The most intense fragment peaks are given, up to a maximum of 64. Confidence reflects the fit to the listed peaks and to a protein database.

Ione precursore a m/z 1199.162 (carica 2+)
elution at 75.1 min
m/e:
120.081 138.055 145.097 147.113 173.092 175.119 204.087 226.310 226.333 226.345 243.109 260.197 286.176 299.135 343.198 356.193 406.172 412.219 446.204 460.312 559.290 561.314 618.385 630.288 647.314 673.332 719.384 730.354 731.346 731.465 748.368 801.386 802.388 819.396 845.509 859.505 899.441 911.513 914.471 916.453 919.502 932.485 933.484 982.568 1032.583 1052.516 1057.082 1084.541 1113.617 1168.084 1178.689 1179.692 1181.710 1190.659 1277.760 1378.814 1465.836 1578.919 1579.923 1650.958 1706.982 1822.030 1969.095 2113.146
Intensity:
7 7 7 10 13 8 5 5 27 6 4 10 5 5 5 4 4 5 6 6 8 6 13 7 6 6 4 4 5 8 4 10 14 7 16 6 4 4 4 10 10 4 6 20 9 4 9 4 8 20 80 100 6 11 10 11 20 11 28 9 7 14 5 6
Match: TAIGSFNGALSTVPVHNLGTTVIK (secure)
Chemical formula: C107H177N29O33 | Residues whose order the peaks leave open: T1-A2, S5-N7, P14-V15, G19-T20, T21-V22
Marked peaks:
147.113 → y1
260.197 → y2
460.312 → y4
618.385 → y6
731.465 → y7
845.509 → y8
982.568 → y9
1178.689 → y11
1277.760 → y12
1378.814 → y13
1465.836 → y14
1578.919 → y15
1706.982 → y17
173.092 → b2
286.176 → b3
343.198 → b4
748.368 → b8
819.396 → b9
932.485 → b10
412.219 → b5-H2O
559.290 → b6-H2O
673.332 → b7-H2O
730.354 → b8-H2O
801.386 → b9-H2O
914.471 → b10-H2O
145.097 → a2
243.109 → NGA internal
356.193 → NGAL internal
406.172 → GSFN internal
561.314 → PVHNL internal
120.081 → F immonium
1179.692 → y11 13C

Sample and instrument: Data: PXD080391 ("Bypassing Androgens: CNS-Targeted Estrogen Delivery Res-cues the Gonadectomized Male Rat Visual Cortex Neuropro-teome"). Taxonomy: Rattus norvegicus. The study asks how androgen deprivation by orchiectomy changes the visual cortex proteome of male Brown Norway rats. It also tests whether brain-targeted estradiol delivery from DHED prodrug eye drops reverses these changes. The discovery comparison is intact (naive) versus orchiectomized rats, n=5 each; a second set compares orchiectomized rats given DHED or vehicle eye drops for 21 days. Experimental condition: strain: Brown Norway; material: visual cortex; treatment: orchiectomy. Cleaved with trypsin. Note that the instrument was Orbitrap Exploris 480.